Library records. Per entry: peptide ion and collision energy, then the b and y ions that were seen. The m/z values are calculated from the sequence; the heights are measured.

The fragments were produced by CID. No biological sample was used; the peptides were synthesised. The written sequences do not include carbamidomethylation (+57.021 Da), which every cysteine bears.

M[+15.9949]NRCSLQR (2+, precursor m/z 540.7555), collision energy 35
175.1190:0.53 <y1>
252.1505:0.05 <y4++>
262.0856:0.38 <b2>
303.1775:0.78 <y2>
332.1658:0.28 <y5++>
333.1283:0.05 <b5++>
389.6704:0.19 <b6++>
410.2163:0.36 <y6++>
416.2616:1.00 <y3>
418.1867:0.19 <b3>
467.2378:0.85 <y7++>
503.2936:0.45 <y4>
663.3243:0.91 <y5>
665.2494:0.76 <b5>
778.3334:0.65 <b6>
819.4254:0.18 <y6>
906.3920:0.64 <b7>
933.4683:0.27 <y7>

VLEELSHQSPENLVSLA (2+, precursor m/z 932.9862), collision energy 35
290.1711:0.02 <y3>
342.2024:0.01 <b3>
389.2395:0.03 <y4>
471.2449:0.01 <b4>
502.3235:0.02 <y5>
512.2589:0.01 <b9++>
560.7853:0.01 <b10++>
584.3290:0.02 <b5>
616.3665:0.02 <y6>
625.3066:0.01 <b11++>
641.3253:0.01 <y12++>
671.3610:0.02 <b6>
682.3281:0.13 <b12++>
697.8674:0.01 <y13++>
738.8701:0.98 <b13++>
745.4091:0.01 <y7>
762.3887:0.01 <y14++>
788.4043:1.00 <b14++>
808.4199:0.04 <b7>
826.9099:0.02 <y15++>
831.9203:0.41 <b15++>
842.4618:0.35 <y8>
883.4520:0.01 <y16++>
888.4623:0.66 <b16++>
929.4938:0.01 <y9>
936.4785:0.01 <b8>
1023.5106:0.59 <b9>
1057.5524:0.02 <y10>
1120.5634:0.01 <b10>
1194.6113:0.03 <y11>
1249.6060:0.09 <b11>
1281.6433:0.03 <y12>
1363.6488:0.12 <b12>
1394.7274:0.01 <y13>
1476.7329:0.24 <b13>
1523.7700:0.01 <y14>
1575.8013:0.29 <b14>
1662.8334:0.01 <b15>

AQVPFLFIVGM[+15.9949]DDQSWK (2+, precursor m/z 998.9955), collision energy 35
299.1714:0.03 <b3>
333.1921:0.02 <y2>
396.2242:0.01 <b4>
420.2242:0.05 <y3>
491.7004:0.01 <y8++>
541.2346:0.01 <y9++>
543.2925:0.02 <b5>
548.2827:0.04 <y4>
656.3766:0.12 <b6>
663.3097:0.07 <y5>
671.3108:0.01 <y11++>
727.8528:0.01 <y12++>
778.3366:0.13 <y6>
801.3871:0.02 <y13++>
803.4450:0.15 <b7>
849.9135:1.00 <y14++>
899.4476:0.28 <y15++>
916.5291:0.33 <b8>
925.3720:0.12 <y7>
963.4769:0.01 <y16++>
982.3935:0.80 <y8>
1015.5975:0.23 <b9>
1072.6190:0.08 <b10>
1081.4619:0.56 <y9>
1194.5459:0.37 <y10>
1219.6544:0.06 <b11>
1334.6813:0.04 <b12>
1341.6144:0.47 <y11>
1449.7083:0.04 <b13>
1454.6985:0.11 <y12>
1577.7668:0.07 <b14>
1601.7668:0.03 <y13>
1664.7988:0.03 <b15>
1698.8196:0.42 <y14>
1797.8881:0.03 <y15>
1850.8782:0.06 <b16>

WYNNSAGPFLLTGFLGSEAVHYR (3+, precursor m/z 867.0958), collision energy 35
323.1770:0.01 <y5++>
338.1823:0.04 <y2>
350.1499:0.08 <b2>
431.2143:0.01 <y7++>
464.1928:0.05 <b3>
475.2412:0.09 <y3>
574.3096:0.06 <y4>
578.2358:0.04 <b4>
618.3120:0.04 <y11++>
645.3467:0.08 <y5>
665.2678:0.11 <b5>
668.8359:0.08 <y12++>
725.3779:0.04 <y13++>
736.3049:0.16 <b6>
781.9199:0.09 <y14++>
793.3264:0.10 <b7>
855.4541:0.58 <y15++>
861.4213:0.01 <y7>
903.9805:0.19 <y16++>
918.4428:0.12 <y8>
932.4912:0.98 <y17++>
968.0098:0.77 <y18++>
1011.5258:0.40 <y19++>
1031.5269:0.07 <y9>
1068.5472:0.29 <y20++>
1125.5687:0.93 <y21++>
1131.5526:0.04 <b21++>
1150.5316:0.05 <b10>
1178.5953:1.00 <y10>
1207.1003:0.16 <y22++>
1213.0842:0.11 <b22++>
1235.6167:0.06 <y11>
1263.6157:0.02 <b11>
1336.6644:0.02 <y12>
1364.6633:0.02 <b12>
1421.6848:0.01 <b13>
1449.7485:0.01 <y13>
1562.8325:0.01 <y14>
1568.7533:0.01 <b14>
1681.8373:0.01 <b15>
1825.8907:0.02 <b17>
1954.9333:0.01 <b18>

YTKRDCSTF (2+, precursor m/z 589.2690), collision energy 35
166.0863:0.01 <y1>
265.1183:0.04 <b2>
267.1339:0.09 <y2>
275.1608:0.01 <b4++>
332.6743:0.01 <b5++>
354.1660:0.02 <y3>
393.1660:0.01 <y6++>
393.2133:0.01 <b3>
412.6896:0.04 <b6++>
456.2056:0.07 <b7++>
457.2134:0.26 <y7++>
506.7295:0.34 <b8++>
507.7373:0.22 <y8++>
514.1966:0.35 <y4>
549.3143:0.21 <b4>
629.2236:0.04 <y5>
664.3413:1.00 <b5>
785.3246:0.12 <y6>
824.3719:0.08 <b6>
911.4040:0.03 <b7>
913.4196:0.14 <y7>
1012.4517:0.02 <b8>
1014.4673:0.02 <y8>